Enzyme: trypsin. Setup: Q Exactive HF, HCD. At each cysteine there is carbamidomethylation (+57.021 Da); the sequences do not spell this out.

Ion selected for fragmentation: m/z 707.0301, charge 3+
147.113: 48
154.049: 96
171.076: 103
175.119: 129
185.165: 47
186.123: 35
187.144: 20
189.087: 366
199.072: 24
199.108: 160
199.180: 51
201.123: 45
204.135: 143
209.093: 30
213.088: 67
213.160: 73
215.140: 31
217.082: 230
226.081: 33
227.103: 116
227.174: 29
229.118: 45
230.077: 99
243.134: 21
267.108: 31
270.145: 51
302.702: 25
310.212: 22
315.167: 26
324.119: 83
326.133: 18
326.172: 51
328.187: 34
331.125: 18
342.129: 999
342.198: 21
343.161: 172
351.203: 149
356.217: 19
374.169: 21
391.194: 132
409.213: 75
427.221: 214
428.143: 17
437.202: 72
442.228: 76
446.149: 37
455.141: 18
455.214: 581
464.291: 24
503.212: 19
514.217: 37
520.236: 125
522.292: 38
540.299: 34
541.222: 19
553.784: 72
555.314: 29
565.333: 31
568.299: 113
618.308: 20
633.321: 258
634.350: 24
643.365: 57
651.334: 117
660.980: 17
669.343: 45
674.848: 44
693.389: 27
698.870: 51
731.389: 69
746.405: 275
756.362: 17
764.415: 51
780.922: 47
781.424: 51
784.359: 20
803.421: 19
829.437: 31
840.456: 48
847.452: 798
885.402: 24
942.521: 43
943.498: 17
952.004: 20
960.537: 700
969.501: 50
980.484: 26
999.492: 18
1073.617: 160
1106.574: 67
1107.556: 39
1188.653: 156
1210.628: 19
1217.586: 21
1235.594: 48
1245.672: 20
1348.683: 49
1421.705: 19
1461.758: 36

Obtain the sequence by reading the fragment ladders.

The 3+ precursor ion, m/z 707.0301, has neutral mass 2118.068 Da.

y ladder (C-terminus first), start = water + proton (19.018):
y1 147.113: +128.095 = K
y2 204.135: +57.022 = G
y3 351.203: +147.068 = F
y4 464.291: +113.088 = L/I
y5 565.333: +101.042 = T
y6 693.389: +128.056 = Q
y7 840.456: +147.067 = F
y8 969.501: +129.045 = E
y9 1106.574: +137.073 = H
y11 1348.683: +242.109 = a mass that would fit E + L/I, or N + Q
y12 1461.758: +113.075 = L/I
MH+ exceeds the last y ion by 657.32, corresponding to an open gap

We read the b series from the N-terminus, starting from a proton (1.007):
b2 217.082: +216.075 = a mass that would fit D + T, or E + S
b3 331.125: +114.043 = N
b4 446.149: +115.024 = D

Given the precursor mass, the b ion at 446.149 and the y ion at 1461.758 break bonds that are 212.18 apart: an open gap

Sequence with mass gaps: <gap 216.075>ND<gap 212.18>L<gap 242.109>HEFQTLFGK. Any L could be I.

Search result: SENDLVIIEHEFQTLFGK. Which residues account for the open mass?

SE weighs 216.075, for the gap of 216.075.
LV weighs 212.152, for the gap of 212.18.
IE weighs 242.127, for the gap of 242.109.
Total: 2118.063 Da calculated, 2118.068 Da from the precursor.

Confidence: 0.99
Matched peaks:
147.113,y1
186.123,y2-H2O
189.087,a2
199.072,b2-H2O
204.135,y2
217.082,b2
331.125,b3
351.203,y3
428.143,b4-H2O
446.149,b4
464.291,y4
541.222,b5-H2O
553.784,y9++
565.333,y5
618.308,y10++
674.848,y11++
693.389,y6
731.389,y12++
780.922,y13++
781.424,y13++ M+1
840.456,y7
943.498,y16-NH3++
952.004,y16++
969.501,y8
1106.574,y9
1217.586,y10-H2O
1235.594,y10
1348.683,y11
1461.758,y12